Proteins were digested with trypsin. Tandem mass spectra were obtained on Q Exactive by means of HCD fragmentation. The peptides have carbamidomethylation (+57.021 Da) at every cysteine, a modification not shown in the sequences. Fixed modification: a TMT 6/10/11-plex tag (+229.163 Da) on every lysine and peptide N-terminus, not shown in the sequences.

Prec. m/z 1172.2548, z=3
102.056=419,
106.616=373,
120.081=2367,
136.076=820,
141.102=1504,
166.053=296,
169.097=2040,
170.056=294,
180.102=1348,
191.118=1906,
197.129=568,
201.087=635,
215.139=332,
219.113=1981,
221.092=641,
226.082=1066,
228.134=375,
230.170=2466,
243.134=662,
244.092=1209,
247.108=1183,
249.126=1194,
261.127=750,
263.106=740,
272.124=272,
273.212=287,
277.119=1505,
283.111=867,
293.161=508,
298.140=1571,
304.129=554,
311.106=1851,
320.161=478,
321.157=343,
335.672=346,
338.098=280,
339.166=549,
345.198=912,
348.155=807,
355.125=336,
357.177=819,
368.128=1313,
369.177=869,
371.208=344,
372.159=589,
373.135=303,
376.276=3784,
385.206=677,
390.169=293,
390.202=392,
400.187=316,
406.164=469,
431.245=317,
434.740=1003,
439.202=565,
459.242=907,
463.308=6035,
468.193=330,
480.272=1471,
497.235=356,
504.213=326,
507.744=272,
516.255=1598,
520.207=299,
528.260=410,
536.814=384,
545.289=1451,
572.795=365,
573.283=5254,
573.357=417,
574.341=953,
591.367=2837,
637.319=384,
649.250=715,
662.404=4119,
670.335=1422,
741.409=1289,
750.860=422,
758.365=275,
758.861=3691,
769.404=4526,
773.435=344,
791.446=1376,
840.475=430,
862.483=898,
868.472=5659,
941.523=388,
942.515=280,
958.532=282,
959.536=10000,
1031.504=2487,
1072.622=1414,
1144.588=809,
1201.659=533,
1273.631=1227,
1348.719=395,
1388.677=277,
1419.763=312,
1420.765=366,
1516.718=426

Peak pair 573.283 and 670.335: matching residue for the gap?
The gap is 97.052, which matches proline (P), residue mass 97.053.

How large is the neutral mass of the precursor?
That works out to 3513.743 Da: (m/z − 1.00728) × 3.

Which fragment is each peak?
102.056 is imm(E), 120.081 is imm(F), 136.076 is imm(Y), 141.102 is internal PA-CO, 169.097 is internal PA, 191.118 is internal AF-CO, 197.129 is internal PV, 201.087 is internal AE, 215.139 is internal LE-CO, 219.113 is internal AF, 221.092 is internal YG, 226.082 is internal EN-H2O, 228.134 is internal GVA, 230.170 is tag ion, 243.134 is internal LE, 244.092 is internal EN, 249.126 is internal M[+31.9898]L-CO, 261.127 is internal LM[+15.9949], 263.106 is internal VM[+31.9898], 272.124 is internal AEA, 277.119 is internal M[+31.9898]L, 283.111 is internal M[+15.9949]Y-CO, 298.140 is internal PAE, 311.106 is internal M[+15.9949]Y, 320.161 is internal YGV, 339.166 is internal LEN-H2O, 345.198 is b1, 348.155 is internal AFE, 355.125 is internal ENE-H2O, 357.177 is internal LEN, 368.128 is internal M[+15.9949]YG, 369.177 is internal PAEA, 372.159 is internal ELM[+15.9949]-H2O, 373.135 is internal ENE, 376.276 is y1, 390.169 is internal ELM[+15.9949], 390.202 is internal FEL, 406.164 is internal M[+31.9898]LE, 431.245 is a2, 459.242 is b2, 463.308 is y2, 480.272 is y7^2, 497.235 is internal PAEAQ, 504.213 is internal NELM[+15.9949], 520.207 is internal M[+31.9898]LEN, 536.814 is y8^2, 545.289 is a3, 573.283 is b3, 573.357 is y3-H2O, 574.341 is y3-NH3, 591.367 is y3, 662.404 is y4, 670.335 is b4, 741.409 is a5, 769.404 is b5, 773.435 is y5-H2O, 791.446 is y5, 840.475 is a6, 862.483 is y6, 868.472 is b6, 941.523 is y7-H2O, 942.515 is y7-NH3, 959.536 is y7, 1031.504 is b7, 1072.622 is y8, 1144.588 is b8, 1201.659 is y9, 1273.631 is b9, 1348.719 is y10, 1419.763 is y11, 1420.765 is y11 M+1, 1516.718 is b11

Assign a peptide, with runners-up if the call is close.
DNNPVVM[+31.9898]LENELM[+15.9949]YGVAFELPAEAQSK, probability 90%